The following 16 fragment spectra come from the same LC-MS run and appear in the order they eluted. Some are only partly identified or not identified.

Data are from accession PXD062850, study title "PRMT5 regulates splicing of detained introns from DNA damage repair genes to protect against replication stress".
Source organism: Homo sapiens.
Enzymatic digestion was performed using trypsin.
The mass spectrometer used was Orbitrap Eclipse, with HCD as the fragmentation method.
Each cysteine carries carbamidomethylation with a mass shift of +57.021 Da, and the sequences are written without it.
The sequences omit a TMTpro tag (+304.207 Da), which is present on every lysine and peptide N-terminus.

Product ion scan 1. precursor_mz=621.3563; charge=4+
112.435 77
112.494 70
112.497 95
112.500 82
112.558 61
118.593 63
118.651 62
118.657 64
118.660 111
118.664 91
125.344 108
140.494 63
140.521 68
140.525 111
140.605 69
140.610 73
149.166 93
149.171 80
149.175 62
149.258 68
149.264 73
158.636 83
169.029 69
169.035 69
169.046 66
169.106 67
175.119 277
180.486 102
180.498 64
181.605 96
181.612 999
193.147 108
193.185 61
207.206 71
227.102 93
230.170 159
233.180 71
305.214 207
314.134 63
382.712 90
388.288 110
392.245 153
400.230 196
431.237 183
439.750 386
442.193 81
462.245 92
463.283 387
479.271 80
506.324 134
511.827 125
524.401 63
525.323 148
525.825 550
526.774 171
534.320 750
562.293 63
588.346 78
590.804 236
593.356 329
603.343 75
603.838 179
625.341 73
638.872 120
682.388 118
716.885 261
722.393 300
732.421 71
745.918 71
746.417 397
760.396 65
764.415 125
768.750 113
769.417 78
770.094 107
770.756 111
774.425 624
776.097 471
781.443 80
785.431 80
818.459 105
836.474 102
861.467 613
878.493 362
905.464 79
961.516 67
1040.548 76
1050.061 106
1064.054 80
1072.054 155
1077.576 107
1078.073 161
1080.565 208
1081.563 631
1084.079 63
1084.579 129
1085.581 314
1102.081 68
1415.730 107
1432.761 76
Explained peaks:
- y1 +R, 175.12
- y3 +PQ, 400.23
- y6 +PQR, 781.44
- y7 +P, 878.49
- y7++, 439.75
- y10++ +SQI, 603.84
- y12 +PE, 1432.76
- y12++, 716.89
- b4++, 525.83
- b6++ +PE, 638.87
- b7++ +S, 682.39
- b8++ +Q, 746.42
- b15+++, 770.09
- y6-NH3, 764.42
- y6-NH3++, 382.71
- y7-NH3, 861.47
- y7-NH3++, 431.24
- y12-NH3, 1415.73
- internal PES, 314.13
- internal PESQ, 442.19
- internal PPQR, 479.27
- tag ion, 305.21
First choice: PESKPESQIPPQRPQR 99%
Modified residues: only the fixed ones
Chemical formula: C96[13C]14H182N28[15N]4O32
Matched intensity: 29%
Order not shown by the fragments: P1-K4, P5-E6, P11-R13, P14-Q15

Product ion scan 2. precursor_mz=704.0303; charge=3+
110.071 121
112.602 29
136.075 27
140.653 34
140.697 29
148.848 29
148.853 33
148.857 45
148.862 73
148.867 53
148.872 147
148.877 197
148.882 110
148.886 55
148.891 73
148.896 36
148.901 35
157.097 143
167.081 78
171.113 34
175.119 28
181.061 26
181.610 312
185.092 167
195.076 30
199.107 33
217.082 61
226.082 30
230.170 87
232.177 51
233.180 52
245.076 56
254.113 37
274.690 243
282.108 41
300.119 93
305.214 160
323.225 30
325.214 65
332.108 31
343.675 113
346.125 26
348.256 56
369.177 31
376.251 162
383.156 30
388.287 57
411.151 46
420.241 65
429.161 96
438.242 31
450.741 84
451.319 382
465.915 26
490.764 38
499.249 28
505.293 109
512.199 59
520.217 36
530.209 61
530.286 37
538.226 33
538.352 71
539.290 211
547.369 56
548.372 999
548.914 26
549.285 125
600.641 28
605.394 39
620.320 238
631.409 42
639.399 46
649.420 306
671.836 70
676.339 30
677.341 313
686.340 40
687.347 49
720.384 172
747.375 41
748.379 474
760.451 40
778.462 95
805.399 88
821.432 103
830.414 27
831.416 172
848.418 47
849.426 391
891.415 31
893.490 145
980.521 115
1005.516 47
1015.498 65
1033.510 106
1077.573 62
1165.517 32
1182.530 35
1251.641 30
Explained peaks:
- y1 +K, 451.32
- y2 +P, 548.37
- y2++, 274.69
- y3 +T, 649.42
- y3++, 325.21
- y4 +E, 778.46
- y5 +N[Deamidated], 893.49
- y6 +S, 980.52
- y6++, 490.76
- y7 +P, 1077.57
- y7++, 539.29
- b1 +A, 376.25
- b2 +E, 505.29
- b3 +D, 620.32
- b4 +G, 677.34
- b5 +A, 748.38
- b6 +T, 849.43
- b8 +PS, 1033.51
- y3-H2O, 631.41
- y4-H2O, 760.45
- y5-H2O++, 438.24
- y7-H2O++, 530.29
- b6-H2O, 831.42
- b8-H2O, 1015.50
- a1, 348.26
- a5, 720.38
- a6, 821.43
- a8, 1005.52
- internal PS-CO, 157.10
- internal PS-H2O, 167.08
- internal TP-CO, 171.11
- internal PS, 185.09
- internal TP, 199.11
- internal ED-CO, 217.08
- internal ED, 245.08
- internal PSN[Deamidated]-H2O, 282.11
- internal PSN[Deamidated], 300.12
- internal SN[Deamidated]E, 332.11
- internal N[Deamidated]ET, 346.13
- internal PSPS, 369.18
- internal PSN[Deamidated]E, 429.16
- internal PSN[Deamidated]ET, 530.21
- tag ion, 305.21
First choice: AEDGATPSPSN[Deamidated]ETPK 99%
Modified residues: deamidation on N11
Chemical formula: C77[13C]14H146N18[15N]4O34
Matched intensity: 66%
Order not shown by the fragments: P7-S8

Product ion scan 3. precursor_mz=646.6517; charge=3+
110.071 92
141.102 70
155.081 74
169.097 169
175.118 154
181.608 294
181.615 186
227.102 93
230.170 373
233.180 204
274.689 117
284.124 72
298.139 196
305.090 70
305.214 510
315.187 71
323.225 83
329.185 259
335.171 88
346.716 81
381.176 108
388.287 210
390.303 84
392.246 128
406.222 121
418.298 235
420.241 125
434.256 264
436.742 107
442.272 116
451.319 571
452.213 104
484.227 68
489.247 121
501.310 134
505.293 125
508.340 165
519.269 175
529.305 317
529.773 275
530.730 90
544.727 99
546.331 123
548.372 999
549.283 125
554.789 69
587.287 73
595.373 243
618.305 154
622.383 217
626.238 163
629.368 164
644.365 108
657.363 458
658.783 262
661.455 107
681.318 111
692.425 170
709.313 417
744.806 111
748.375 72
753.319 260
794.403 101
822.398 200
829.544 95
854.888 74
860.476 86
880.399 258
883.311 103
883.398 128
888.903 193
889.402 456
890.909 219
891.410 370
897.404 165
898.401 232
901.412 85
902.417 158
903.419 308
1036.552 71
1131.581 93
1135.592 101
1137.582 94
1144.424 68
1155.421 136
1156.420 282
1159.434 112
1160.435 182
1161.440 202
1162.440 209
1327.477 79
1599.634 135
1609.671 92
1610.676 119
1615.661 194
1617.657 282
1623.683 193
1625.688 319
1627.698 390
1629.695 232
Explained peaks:
- y1 +K, 451.32
- y3 +GN, 622.38
- y5++ +ID[Cation:Na], 436.74
- y7++ +GE, 529.77
- y8++ +D, 587.29
- b1 +E, 434.26
- b2 +A, 505.29
- b5 +MED, 880.40
- tag ion, 305.21
First choice: EAMEDGEIDGNK + a sodium ion in place of a proton (+21.982 Da) (site open) 40%; alternatively anything else 60%

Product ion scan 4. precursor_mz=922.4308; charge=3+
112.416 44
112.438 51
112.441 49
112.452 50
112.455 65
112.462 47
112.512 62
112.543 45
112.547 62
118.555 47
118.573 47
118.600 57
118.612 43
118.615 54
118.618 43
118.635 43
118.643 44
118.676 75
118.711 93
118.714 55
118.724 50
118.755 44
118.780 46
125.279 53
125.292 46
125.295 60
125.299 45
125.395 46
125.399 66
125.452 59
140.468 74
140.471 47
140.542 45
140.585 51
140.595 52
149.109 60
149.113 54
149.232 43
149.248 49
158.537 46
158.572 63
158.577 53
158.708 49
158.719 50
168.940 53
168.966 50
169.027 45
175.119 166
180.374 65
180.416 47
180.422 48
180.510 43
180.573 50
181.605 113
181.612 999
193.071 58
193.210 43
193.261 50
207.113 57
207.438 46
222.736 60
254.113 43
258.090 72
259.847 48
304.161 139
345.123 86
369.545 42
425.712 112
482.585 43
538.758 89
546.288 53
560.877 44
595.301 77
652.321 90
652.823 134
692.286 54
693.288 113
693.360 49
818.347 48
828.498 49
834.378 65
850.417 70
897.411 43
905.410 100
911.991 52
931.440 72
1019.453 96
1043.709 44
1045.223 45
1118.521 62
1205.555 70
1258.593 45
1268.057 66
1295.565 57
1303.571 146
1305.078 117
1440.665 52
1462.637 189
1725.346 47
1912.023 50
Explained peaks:
- y1 +R, 175.12
- y2 +E, 304.16
- y4 +IE, 546.29
- y6 +QC, 834.38
- y7 +A, 905.41
- y8 +N, 1019.45
- y9 +V, 1118.52
- y10 +S, 1205.56
- y12 +PC, 1462.64
- b4, 850.42
- b4++, 425.71
- b6++ +PE, 538.76
- b7++ +L, 595.30
- b8++ +N, 652.32
- b8++ isotope, 652.82
First choice: N[Deamidated]CRNPELNPCSVNAQCIEER 50%; alternatively NCRN[Deamidated]PELNPCSVNAQCIEER 45%
The site of the modification is ambiguous.

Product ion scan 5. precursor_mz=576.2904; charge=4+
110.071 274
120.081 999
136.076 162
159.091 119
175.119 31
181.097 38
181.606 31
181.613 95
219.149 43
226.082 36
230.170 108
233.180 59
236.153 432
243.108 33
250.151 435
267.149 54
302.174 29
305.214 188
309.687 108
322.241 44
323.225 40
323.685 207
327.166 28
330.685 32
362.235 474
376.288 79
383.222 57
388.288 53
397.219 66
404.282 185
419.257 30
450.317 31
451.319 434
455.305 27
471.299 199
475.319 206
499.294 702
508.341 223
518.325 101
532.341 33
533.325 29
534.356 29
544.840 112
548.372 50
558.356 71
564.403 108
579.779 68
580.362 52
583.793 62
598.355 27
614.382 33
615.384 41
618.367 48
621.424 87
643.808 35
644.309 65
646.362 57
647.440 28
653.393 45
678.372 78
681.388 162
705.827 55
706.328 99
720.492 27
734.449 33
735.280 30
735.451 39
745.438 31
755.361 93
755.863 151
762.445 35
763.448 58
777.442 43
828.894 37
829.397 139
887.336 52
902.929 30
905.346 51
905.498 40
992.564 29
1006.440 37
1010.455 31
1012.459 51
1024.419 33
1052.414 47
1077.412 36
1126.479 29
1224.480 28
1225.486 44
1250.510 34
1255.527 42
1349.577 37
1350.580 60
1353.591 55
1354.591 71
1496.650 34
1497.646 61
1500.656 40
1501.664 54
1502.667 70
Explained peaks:
- y1 +K, 451.32
- y2 +E, 580.36
- y8++, 705.83
- y9++ +V, 755.36
- y10++ +F, 828.89
- b1 +G, 362.24
- b2 +H, 499.29
- b2++, 250.15
- b3 +F, 646.36
- b3++, 323.69
- b4++ +F, 397.22
- b7++ +VED[Cation:Na], 579.78
- b8++ +Q, 643.81
- a2, 471.30
- a3, 618.37
- H immonium, 110.07
- F immonium, 120.08
- Y immonium, 136.08
- tag ion, 305.21
- y9++ isotope, 755.86
First choice: GHFFVEDQIYCEK, carrying a sodium ion in place of a proton (+21.982 Da) at an undetermined site 90%

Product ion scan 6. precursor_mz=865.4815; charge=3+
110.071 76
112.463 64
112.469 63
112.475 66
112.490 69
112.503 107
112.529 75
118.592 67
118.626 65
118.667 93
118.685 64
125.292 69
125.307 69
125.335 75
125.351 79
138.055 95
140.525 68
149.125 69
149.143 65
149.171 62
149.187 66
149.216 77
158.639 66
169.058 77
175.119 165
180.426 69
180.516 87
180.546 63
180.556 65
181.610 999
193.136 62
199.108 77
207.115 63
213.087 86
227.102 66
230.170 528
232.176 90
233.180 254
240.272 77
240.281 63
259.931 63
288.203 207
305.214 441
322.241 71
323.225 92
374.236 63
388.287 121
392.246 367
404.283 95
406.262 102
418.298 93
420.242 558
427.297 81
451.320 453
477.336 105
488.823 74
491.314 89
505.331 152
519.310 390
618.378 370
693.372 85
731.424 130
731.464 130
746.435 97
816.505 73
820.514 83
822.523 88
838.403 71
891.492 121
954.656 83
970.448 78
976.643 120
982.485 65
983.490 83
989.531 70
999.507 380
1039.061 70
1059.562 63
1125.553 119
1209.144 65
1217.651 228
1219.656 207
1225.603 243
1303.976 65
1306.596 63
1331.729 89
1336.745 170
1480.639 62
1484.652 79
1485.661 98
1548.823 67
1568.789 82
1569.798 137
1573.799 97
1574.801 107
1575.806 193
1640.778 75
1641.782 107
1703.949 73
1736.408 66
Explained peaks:
- y1 +K, 451.32
- y3 +AK, 954.66
- y10, 1703.95
- b1 +D, 420.24
- b2 +V, 519.31
- b3 +V, 618.38
- b4 +I, 731.46
- b5 +C, 891.49
- b7 +PD[Cation:Na], 1125.55
- b12, 1640.78
- a1, 392.25
- a2, 491.31
- tag ion, 305.21
- b12 isotope, 1641.78
First choice: DVVICPDASLEDAKK, carrying a sodium ion in place of a proton (+21.982 Da) at an undetermined site 90%

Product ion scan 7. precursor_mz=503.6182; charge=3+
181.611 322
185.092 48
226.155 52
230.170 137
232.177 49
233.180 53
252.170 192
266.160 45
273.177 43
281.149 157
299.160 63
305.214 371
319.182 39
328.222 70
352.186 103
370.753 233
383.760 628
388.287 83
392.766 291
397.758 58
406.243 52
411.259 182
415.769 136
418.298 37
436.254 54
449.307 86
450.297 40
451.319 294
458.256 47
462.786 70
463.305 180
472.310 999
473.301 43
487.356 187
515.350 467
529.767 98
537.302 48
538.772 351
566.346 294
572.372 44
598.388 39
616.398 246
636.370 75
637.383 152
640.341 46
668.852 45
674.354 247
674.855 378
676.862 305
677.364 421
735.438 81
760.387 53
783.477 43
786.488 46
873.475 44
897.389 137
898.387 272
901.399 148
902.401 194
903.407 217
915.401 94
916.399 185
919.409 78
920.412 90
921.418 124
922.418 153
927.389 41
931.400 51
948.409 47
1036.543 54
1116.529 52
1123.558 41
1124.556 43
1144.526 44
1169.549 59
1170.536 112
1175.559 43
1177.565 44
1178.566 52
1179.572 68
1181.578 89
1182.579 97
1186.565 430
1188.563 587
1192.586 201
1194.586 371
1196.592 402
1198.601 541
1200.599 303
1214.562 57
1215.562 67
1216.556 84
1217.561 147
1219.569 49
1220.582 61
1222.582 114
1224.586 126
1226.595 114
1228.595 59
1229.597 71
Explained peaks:
- y1 +K, 451.32
- y4 +VWD[Cation:Na], 873.48
- b1 +M, 436.25
- b2 +T, 537.30
- b3 +V, 636.37
- b4 +V, 735.44
- tag ion, 305.21
First choice: MTVVWDK with a sodium ion in place of a proton (+21.982 Da); the site is not settled 35%; alternatively anything else 65%

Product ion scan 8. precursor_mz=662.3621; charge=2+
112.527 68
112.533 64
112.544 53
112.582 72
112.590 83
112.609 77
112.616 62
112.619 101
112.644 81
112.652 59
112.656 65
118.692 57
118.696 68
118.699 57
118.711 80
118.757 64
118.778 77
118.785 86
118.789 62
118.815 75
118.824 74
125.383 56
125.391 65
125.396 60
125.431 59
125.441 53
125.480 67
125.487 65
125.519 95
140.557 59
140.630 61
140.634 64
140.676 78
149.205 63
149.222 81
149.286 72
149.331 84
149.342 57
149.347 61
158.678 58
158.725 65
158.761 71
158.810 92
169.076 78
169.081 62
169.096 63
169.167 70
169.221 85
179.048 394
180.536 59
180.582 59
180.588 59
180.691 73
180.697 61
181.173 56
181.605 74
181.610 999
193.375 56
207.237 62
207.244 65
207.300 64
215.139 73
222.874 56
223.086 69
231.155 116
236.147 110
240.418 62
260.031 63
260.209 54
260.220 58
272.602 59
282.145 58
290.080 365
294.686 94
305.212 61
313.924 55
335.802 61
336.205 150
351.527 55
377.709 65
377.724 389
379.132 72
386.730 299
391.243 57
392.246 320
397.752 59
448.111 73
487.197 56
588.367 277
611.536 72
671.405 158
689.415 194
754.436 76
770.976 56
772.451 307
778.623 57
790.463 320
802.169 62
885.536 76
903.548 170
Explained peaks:
- y1 +C, 179.05
- b1 +S, 392.25
- b3 +PV, 588.37
- b4 +T, 689.42
- b5 +T, 790.46
- b6 +L, 903.55
- y2-H2O, 290.08
- b4-H2O, 671.41
- b5-H2O, 772.45
- b6-H2O, 885.54
- tag ion, 305.21
First choice: SPVTTLLEC 99%
Modified residues: only the fixed ones
Chemical formula: C51[13C]7H99N11[15N]2O19S
Matched intensity: 26%
Order not shown by the fragments: P2-V3, L7-E8

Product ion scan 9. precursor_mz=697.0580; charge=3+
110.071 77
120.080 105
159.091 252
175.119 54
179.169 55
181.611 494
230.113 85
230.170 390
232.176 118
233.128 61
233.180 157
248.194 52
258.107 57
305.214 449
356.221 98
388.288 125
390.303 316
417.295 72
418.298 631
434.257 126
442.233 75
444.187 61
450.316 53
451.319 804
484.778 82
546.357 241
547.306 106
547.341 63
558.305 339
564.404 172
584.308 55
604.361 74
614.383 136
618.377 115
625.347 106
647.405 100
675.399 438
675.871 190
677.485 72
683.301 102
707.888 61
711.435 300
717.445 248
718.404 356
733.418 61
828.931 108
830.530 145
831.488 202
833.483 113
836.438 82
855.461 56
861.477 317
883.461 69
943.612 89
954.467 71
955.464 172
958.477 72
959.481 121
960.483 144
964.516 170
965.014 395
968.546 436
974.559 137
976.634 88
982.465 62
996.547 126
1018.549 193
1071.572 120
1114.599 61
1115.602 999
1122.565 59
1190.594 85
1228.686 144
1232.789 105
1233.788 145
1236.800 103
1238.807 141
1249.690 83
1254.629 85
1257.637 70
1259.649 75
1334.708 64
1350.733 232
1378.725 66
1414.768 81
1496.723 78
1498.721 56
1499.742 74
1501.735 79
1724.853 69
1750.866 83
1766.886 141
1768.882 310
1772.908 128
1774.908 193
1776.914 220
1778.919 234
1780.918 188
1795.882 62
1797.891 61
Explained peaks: no assignments
First choice: no peptide assigned

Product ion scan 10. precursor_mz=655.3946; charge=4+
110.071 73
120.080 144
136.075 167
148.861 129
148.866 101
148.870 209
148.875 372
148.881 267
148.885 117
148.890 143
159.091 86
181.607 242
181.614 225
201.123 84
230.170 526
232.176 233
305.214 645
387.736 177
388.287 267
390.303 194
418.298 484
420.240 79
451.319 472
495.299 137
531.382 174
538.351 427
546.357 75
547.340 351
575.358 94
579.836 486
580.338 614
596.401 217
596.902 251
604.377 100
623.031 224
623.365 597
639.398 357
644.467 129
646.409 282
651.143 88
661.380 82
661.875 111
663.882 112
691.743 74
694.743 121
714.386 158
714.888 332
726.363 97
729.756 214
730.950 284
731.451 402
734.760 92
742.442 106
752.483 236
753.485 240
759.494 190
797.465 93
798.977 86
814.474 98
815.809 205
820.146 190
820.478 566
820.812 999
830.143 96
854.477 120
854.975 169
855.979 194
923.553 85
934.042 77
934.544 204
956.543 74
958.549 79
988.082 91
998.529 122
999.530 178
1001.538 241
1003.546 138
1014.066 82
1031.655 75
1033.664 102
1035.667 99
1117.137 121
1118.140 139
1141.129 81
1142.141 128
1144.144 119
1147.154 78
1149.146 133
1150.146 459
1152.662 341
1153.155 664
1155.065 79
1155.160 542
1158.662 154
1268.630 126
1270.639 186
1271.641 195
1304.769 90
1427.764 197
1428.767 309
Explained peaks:
- y1 +K, 451.32
- y2 +S, 538.35
- y3 +T, 639.40
- y4 +L, 752.48
- y8, 1158.66
- y8++, 579.84
- y11 +PGD, 1427.76
- y11++, 714.39
- b1 +I, 418.30
- b2 +E, 547.34
- b3 +V, 646.41
- b4 +I, 759.49
- b5++ +K, 596.40
- b8++ +PGD, 730.95
- b12++, 934.04
- a1, 390.30
- precursor-NH3++++, 651.14
- tag ion, 305.21
- y8++ isotope, 580.34
- b5++ isotope, 596.90
- b8++ isotope, 731.45
- y11 isotope, 1428.77
First choice: IEVIKPGDLGVDLTSK plus a sodium ion in place of a proton (+21.982 Da), site not determined 90%

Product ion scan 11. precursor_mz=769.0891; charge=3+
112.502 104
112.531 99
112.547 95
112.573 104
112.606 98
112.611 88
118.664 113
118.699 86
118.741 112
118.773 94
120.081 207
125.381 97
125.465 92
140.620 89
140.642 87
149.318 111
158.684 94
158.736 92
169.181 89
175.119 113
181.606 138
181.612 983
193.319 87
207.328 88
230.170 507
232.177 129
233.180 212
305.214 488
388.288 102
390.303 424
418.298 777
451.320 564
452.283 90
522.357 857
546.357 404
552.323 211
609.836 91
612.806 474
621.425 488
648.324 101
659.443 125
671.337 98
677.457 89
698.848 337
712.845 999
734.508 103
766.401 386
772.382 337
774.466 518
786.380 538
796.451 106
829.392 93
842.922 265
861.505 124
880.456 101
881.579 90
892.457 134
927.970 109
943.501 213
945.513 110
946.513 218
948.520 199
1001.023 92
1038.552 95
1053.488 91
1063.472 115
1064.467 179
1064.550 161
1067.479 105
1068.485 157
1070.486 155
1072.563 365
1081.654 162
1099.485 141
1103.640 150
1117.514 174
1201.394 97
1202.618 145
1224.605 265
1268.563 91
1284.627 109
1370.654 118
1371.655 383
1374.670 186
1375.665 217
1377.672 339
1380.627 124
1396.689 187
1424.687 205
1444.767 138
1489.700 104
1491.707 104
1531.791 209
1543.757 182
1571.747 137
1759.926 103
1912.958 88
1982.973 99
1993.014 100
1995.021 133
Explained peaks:
- y1 +K, 451.32
- y2 +A, 522.36
- y3 +V, 621.43
- y4 +I, 734.51
- y5 +F, 881.58
- y7 +AE, 1081.65
- y8++ +D[Cation:Na], 609.84
- y10 +PE, 1444.77
- y11 +S, 1531.79
- y11++, 766.40
- y13++ +LD, 880.46
- b1 +L, 418.30
- b2 +Q, 546.36
- b3 +L, 659.44
- b4 +D, 774.47
- b5 +S, 861.51
- b8 +PED[Cation:Na], 1224.61
- b10 +AE, 1424.69
- b11 +F, 1571.75
- a1, 390.30
- a10, 1396.69
- a11, 1543.76
- F immonium, 120.08
- tag ion, 305.21
First choice: LQLDSPEDAEFIVAK plus a sodium ion in place of a proton (+21.982 Da), site not determined 90%

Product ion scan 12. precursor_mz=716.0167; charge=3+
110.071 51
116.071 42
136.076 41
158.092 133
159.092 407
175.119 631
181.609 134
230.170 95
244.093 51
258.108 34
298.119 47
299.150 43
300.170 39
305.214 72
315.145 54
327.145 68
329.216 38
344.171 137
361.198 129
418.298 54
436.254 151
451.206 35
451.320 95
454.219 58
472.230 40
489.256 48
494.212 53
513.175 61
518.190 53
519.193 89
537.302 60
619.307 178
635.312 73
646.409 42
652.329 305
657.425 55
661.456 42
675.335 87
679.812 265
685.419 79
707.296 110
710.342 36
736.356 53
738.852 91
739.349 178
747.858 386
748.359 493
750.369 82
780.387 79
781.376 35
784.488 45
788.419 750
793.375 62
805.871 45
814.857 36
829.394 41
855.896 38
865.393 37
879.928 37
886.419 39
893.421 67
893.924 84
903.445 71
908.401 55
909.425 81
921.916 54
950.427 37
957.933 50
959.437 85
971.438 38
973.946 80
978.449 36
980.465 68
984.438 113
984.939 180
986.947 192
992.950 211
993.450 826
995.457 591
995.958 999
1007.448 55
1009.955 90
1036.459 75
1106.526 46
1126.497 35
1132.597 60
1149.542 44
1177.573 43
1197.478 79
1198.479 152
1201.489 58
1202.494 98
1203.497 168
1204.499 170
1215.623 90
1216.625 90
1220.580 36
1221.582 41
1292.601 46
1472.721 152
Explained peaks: no assignments
First choice: not identified

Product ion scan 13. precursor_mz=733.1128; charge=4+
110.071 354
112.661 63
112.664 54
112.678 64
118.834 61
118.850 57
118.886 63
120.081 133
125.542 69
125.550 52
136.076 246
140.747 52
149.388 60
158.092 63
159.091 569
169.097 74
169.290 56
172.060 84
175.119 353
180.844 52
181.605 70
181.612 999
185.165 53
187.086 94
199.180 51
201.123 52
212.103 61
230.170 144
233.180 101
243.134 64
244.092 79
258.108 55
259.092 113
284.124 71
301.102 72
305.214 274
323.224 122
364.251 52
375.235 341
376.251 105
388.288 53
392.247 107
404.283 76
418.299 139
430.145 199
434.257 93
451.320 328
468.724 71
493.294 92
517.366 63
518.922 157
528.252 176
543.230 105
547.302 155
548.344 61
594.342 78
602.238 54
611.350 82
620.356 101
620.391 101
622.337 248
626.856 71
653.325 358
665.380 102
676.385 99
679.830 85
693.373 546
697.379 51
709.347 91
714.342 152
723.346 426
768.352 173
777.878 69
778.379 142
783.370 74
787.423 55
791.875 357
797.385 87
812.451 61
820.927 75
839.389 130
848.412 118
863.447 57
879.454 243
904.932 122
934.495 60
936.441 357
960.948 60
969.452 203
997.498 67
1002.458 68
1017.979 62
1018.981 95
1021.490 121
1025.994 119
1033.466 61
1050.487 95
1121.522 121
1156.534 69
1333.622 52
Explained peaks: no assignments
First choice: unidentified

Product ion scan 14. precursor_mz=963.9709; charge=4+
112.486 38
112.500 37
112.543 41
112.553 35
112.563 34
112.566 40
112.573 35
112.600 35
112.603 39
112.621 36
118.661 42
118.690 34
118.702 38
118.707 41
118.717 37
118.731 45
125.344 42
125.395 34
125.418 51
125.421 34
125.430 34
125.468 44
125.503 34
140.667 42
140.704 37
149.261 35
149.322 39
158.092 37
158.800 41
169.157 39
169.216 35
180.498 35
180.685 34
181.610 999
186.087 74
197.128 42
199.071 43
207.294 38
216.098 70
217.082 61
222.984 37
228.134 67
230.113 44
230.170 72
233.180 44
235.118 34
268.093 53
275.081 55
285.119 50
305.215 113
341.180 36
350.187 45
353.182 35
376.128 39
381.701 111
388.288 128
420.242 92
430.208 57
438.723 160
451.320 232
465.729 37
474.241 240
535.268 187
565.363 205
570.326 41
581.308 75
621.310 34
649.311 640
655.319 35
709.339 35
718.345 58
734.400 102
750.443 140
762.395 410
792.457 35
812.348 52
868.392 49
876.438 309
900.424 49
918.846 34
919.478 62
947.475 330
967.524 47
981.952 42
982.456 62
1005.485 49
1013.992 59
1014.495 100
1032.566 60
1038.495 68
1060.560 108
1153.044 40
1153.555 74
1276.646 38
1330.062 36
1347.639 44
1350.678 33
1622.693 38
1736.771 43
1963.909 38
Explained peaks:
- y1 +K, 451.32
- y2 +N, 565.36
- y4 +GQ, 750.44
- y11, 1622.69
- y12++ +L, 868.39
- y14++ +NL, 981.95
- y15++ +L, 1038.50
- y17++ +TQ, 1153.04
- b1 +D, 420.24
- b2 +D, 535.27
- b3 +N, 649.31
- b4 +I, 762.40
- b5 +N, 876.44
- b6 +A, 947.48
- b7 +L, 1060.56
- a3, 621.31
- a4, 734.40
- a6, 919.48
- a7, 1032.57
- internal TNC, 376.13
- tag ion, 305.22
- y14++ isotope, 982.46
- y17++ isotope, 1153.56
First choice: DDNINALTNCITQLNLLECESESEGQNK and a sodium ion in place of a proton (+21.982 Da), position not fixed by the fragments 90%

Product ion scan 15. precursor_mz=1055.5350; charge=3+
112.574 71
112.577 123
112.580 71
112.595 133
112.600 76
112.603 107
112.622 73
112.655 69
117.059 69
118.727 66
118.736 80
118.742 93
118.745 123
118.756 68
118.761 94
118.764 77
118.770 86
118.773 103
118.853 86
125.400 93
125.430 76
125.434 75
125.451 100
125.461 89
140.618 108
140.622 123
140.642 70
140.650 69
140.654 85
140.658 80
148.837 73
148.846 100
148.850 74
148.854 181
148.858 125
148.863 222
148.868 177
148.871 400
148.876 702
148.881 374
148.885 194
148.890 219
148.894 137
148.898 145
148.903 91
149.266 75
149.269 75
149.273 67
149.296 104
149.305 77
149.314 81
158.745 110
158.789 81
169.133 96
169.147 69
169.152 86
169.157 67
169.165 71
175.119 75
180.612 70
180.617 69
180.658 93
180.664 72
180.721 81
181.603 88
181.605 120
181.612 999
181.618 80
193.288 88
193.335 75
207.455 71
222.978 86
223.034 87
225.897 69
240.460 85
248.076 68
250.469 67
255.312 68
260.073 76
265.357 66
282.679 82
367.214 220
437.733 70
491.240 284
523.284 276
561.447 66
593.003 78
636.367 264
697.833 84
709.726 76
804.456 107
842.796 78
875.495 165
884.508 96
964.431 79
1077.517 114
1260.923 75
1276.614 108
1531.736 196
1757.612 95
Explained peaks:
- y1 +R, 175.12
- y4 +CGV, 491.24
- y9, 964.43
- y10 +L, 1077.52
- y13 +GAA, 1276.61
- y16 +PAS, 1531.74
- b1 +W[Dioxidation], 523.28
- b2 +L, 636.37
- b4 +PA, 804.46
- b5 +A, 875.50
First choice: W[Dioxidation]LPAAATFPVQDPASGAALGMVADCGVR 40%; alternatively anything else 60%

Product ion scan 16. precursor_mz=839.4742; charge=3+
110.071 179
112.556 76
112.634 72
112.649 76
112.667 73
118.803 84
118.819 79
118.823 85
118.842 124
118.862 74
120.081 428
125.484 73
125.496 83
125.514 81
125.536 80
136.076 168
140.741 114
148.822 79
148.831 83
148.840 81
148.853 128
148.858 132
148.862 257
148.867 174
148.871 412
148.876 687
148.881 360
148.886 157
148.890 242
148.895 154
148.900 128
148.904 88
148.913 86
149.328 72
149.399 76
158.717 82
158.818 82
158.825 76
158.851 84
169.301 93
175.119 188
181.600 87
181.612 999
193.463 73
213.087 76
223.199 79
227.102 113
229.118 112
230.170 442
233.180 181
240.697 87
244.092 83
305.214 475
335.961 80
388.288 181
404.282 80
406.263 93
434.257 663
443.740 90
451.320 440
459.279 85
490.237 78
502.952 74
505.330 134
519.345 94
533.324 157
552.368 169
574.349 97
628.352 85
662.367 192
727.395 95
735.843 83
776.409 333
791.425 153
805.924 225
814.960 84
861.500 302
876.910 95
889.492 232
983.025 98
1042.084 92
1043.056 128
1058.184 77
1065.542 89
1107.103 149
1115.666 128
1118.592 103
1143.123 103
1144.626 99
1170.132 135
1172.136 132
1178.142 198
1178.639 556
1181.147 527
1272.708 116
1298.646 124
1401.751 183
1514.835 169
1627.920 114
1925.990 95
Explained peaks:
- y1 +K, 451.32
- y2 +T, 552.37
- y8, 1272.71
- y9 +E, 1401.75
- y10 +L, 1514.84
- y11 +I, 1627.92
- y15++, 1042.08
- b1 +E, 434.26
- b2 +V, 533.32
- b3 +E, 662.37
- b4 +N, 776.41
- b5 +L, 889.49
- b7 +IL, 1115.67
- a1, 406.26
- a2, 505.33
- a5, 861.50
- tag ion, 305.21
First choice: EVENLILENTQLLETK with a sodium ion in place of a proton (+21.982 Da) (unlocalised) 90%